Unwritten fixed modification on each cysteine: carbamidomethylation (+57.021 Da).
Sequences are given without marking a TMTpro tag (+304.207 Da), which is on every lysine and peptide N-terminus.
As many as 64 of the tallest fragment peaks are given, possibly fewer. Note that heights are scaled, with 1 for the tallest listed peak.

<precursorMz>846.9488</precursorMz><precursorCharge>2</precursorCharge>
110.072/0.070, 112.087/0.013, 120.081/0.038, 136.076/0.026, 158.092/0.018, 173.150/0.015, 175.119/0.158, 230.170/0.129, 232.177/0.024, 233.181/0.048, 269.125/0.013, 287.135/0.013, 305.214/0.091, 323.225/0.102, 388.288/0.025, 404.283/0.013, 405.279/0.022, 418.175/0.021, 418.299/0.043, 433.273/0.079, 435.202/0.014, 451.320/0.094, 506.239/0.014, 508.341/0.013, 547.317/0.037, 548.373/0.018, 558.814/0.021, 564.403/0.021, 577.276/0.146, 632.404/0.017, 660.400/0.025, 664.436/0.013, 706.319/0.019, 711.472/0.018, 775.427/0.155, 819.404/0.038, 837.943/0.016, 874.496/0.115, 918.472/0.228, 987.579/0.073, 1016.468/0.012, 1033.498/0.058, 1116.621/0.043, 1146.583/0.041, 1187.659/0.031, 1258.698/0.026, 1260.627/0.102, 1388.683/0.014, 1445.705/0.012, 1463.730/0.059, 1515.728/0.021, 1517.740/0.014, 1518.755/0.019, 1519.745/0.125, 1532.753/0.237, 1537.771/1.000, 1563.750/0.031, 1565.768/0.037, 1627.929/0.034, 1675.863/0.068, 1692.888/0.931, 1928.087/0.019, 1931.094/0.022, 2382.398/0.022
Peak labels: 175.12: y1, 435.20: y3, 506.24: y4, 577.28: y5, 706.32: y6, 819.40: y7, 918.47: y8, 1033.50: y9, 1146.58: y10, 1260.63: y11, 433.27: b1, 547.32: b2, 660.40: b3, 775.43: b4, 874.50: b5, 987.58: b6, 1116.62: b7, 1187.66: b8, 1258.70: b9, 158.09: y1-NH3, 287.14: y2-NH3, 418.18: y3-NH3, 1016.47: y9-NH3, 405.28: a1, 632.40: a3, 837.94: precursor-H2O 2+, 1692.89: precursor, 112.09: imm R-NH3, 305.21: cleaved tag
Interpretation: QNLDVIEAAMER
Confidence in the match: 99%
PTMs: only the fixed ones; Calculated mass: 1691.8837 Da; Share of listed intensity explained: 51%; Bond coverage: 10 of 11; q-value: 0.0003; Observed mass: 1691.883 Da; Order taken from the database: M10-E11

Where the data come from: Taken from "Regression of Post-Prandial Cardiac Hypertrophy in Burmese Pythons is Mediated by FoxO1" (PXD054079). The sample derives from Python bivittatus. Sample conditions: material: heart ventricle tissue; mixed: pooled feeding timepoints (TMT multiplex). Proteins were proteolysed with trypsin. For these measurements the instrument was Q Exactive HF-X. Note that fragments of known charge are reported as if singly charged.